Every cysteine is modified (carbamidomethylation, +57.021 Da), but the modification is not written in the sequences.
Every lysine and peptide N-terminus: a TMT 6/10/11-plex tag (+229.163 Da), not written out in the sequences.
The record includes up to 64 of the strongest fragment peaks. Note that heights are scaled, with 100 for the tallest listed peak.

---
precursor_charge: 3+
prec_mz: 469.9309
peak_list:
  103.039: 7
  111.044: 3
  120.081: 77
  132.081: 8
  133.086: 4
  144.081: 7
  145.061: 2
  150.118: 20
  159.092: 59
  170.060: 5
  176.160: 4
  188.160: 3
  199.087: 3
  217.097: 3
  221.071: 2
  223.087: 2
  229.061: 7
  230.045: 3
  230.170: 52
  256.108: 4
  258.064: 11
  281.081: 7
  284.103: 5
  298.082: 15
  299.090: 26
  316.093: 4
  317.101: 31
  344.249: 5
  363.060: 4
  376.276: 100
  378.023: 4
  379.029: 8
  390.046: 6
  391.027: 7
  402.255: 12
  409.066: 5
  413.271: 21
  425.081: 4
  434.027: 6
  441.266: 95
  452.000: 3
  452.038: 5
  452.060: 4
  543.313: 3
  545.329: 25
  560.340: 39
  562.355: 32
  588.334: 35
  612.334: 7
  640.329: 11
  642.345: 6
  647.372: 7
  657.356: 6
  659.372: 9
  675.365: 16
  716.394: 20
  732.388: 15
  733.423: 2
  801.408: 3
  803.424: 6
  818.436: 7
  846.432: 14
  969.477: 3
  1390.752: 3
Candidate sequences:
1. PNFSGNWK 0.99
PTMs: only the fixed ones; Chemical formula: C60[13C]8H100N14[15N]2O16; Theoretical neutral mass: 1406.7712 Da; Organism: Homo sapiens; Observed mass: 1406.771 Da; Order taken from the database: P1-N2
Annotated peaks:
ion	m/z
y1 +K	376.28
y2 +W	562.36
y4 +GN	733.42
b2 +PN	441.27
b3 +F	588.33
b4 +S	675.37
b5 +G	732.39
b6 +N	846.43
y2-NH3	545.33
y3-NH3	659.37
y4-NH3	716.39
y5-NH3	803.42
b4-H2O	657.36
a2	413.27
a3	560.34
a4	647.37
a6	818.44
int SG	145.06
immonium F	120.08
immonium W	159.09
intact tag	230.17

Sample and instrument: Sample from Homo sapiens. Conditions of this sample: strain: SPC2 induced pluripotent stem cell line; material: iPSC-derived alveolar epithelial type 2 cells; time: day 113 of differentiation; medium: CK+DCI medium, 3D Matrigel alveolospheres. Protease: trypsin. Run on Q Exactive HF-X. The software merged each recognised isotope cluster into one peak at charge 1.